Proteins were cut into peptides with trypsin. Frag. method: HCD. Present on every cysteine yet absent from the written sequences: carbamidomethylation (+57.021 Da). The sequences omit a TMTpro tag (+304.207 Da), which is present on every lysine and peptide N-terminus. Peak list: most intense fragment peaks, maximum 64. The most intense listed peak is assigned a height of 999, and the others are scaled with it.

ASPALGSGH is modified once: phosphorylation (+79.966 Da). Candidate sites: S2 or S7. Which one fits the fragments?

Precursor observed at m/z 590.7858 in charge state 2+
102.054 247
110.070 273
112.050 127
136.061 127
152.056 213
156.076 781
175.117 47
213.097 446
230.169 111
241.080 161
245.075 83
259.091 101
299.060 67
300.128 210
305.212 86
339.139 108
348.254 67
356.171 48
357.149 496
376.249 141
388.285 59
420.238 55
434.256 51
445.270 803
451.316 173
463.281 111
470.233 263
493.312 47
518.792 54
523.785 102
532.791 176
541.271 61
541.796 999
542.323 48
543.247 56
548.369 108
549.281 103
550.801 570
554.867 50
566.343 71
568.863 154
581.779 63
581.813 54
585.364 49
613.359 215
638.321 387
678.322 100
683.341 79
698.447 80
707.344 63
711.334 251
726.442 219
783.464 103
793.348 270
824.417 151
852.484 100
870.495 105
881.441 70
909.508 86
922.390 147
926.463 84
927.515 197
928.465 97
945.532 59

The evidence from y4 at 357.149, y5 at 470.233 and y7 at 638.321 fits S2 and not S7. The modification is located at S2, i.e. AS[Phospho]PALGSGH.

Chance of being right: 0.99
Annotated peaks: 156.076 y1 | 213.097 y2 | 300.128 y3 | 357.149 y4 | 470.233 y5 | 541.271 y6 | 638.321 y7 | 376.249 b1 | 543.247 b2 | 711.334 b4 | 824.417 b5 | 881.441 b6 | 339.139 y4-H2O | 707.344 y8-H3PO4 | 445.270 b2-H3PO4 | 542.323 b3-H3PO4 | 613.359 b4-H3PO4 | 726.442 b5-H3PO4 | 783.464 b6-H3PO4 | 870.495 b7-H3PO4 | 927.515 b8-H3PO4 | 348.254 a1 | 683.341 a4 | 541.796 prec-H3PO4(2+) | 581.779 prec-H2O(2+) | 110.070 immonium H | 305.212 cleaved tag